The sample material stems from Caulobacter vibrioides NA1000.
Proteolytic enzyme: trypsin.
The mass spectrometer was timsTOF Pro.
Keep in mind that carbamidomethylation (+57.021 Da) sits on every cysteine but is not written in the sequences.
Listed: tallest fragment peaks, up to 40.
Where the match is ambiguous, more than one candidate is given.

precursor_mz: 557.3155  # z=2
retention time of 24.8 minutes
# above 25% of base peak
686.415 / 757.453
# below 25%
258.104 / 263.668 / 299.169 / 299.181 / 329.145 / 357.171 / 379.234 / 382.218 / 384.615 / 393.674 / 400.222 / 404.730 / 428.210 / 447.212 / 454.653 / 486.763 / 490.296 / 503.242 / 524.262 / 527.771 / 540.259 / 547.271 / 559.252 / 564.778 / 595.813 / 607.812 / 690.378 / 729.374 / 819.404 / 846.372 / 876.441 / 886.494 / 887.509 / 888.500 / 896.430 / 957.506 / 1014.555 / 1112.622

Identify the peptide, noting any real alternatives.
  VGAEAPVTTLR [0.99]

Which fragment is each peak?
int(GAEA)	329.15
b4	357.17
y7^2	379.23
b5	428.21
y4	490.30
y6	686.42
y7	757.45
y8	886.49
y10	1014.56

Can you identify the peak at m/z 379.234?
The peak at m/z 379.234 belongs to y7^2, i.e. the last 7 residues (APVTTLR), charge 2+.

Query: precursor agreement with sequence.
The computed m/z is 557.3168; the error is therefore -2.3 ppm.